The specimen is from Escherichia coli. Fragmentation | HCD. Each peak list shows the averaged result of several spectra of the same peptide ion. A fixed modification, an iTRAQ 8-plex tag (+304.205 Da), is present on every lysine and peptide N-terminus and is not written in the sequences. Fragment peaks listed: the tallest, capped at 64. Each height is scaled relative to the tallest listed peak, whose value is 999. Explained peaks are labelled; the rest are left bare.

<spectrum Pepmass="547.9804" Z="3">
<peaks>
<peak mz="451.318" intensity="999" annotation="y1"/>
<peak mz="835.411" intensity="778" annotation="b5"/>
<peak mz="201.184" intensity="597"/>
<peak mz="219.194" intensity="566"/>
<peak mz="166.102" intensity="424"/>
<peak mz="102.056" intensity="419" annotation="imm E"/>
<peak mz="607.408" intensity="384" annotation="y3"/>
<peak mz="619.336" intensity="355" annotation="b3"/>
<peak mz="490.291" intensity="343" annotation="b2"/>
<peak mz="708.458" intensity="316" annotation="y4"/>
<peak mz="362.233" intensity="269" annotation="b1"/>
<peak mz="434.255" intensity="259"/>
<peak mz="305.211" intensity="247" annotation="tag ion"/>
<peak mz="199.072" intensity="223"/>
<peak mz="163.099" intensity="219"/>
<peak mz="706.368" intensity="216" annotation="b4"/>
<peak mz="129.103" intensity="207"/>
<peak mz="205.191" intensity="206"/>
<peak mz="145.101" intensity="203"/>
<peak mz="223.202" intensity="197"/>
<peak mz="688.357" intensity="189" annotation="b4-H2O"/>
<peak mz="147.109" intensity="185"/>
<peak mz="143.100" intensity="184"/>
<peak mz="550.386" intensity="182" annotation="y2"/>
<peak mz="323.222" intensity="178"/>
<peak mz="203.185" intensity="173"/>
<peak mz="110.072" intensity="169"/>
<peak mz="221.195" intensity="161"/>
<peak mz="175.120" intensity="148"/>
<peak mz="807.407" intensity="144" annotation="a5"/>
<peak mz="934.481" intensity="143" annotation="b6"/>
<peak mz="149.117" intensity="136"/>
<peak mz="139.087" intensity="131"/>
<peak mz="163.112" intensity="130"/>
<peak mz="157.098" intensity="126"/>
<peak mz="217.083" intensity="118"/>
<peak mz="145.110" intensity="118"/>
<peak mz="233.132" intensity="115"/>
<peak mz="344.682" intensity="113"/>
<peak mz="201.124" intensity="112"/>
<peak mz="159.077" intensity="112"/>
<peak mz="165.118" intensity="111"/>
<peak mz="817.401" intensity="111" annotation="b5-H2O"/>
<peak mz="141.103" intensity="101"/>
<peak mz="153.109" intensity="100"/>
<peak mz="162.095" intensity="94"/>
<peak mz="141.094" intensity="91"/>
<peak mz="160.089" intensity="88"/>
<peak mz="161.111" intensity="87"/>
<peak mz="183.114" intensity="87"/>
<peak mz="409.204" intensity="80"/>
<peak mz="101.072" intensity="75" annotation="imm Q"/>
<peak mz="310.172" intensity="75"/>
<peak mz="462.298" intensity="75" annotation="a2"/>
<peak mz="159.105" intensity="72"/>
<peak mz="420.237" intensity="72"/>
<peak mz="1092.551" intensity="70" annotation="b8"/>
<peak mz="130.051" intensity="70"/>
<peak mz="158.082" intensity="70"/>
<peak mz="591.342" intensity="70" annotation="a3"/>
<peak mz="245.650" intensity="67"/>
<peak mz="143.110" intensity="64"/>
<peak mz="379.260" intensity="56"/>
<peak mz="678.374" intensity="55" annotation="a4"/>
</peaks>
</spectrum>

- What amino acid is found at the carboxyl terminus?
  Lysine (K).

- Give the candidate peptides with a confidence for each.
  #1 GQESEVTGVK (99%)

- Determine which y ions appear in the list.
  y1, y2, y3 and y4.